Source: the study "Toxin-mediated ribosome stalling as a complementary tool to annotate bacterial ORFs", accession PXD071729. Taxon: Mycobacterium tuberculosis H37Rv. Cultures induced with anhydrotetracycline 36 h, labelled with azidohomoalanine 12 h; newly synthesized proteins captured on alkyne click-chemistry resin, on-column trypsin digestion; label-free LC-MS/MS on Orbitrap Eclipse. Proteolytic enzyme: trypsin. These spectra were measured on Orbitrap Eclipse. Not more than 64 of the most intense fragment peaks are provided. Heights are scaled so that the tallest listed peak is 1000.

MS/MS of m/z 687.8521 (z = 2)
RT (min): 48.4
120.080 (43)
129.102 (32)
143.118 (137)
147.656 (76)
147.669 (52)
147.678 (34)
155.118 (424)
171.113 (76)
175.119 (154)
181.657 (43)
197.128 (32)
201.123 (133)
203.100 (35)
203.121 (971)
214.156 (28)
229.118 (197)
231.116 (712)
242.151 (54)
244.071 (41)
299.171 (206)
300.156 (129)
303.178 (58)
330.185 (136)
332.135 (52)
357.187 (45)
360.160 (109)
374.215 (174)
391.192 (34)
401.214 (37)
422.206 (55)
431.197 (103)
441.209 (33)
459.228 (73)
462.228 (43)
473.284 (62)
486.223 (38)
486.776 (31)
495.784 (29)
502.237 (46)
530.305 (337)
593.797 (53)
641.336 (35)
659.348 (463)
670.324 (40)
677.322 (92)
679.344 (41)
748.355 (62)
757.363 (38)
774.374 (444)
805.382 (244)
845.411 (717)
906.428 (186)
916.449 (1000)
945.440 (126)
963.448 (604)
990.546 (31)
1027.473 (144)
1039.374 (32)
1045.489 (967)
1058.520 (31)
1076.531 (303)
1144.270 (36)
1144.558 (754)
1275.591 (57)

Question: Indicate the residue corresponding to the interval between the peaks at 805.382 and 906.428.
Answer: Observed 101.046, residue mass 101.048, matched to threonine (T).

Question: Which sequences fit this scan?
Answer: GLQLGTGASQASER, almost certain

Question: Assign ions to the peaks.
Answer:
143.118,a2
171.113,b2
175.119,y1
299.171,b3
391.192,y3
462.228,y4
593.797,y12-18^2
659.348,y13^2
677.322,y6
679.344,precursor-17^2
748.355,y7
805.382,y8
906.428,y9
945.440,y10-18
963.448,y10
1058.520,y11-18
1076.531,y11
Probable second peptide in the scan: VMVEAADEGVAQR (2+), giving b2 231.116, y2 303.178, b3 330.185, y3 374.215, b4 459.228, y4 473.284, y5 530.305, y7 774.374, y8 845.411, y9 916.449, y10 1045.489, y11 1144.558, y12 1275.591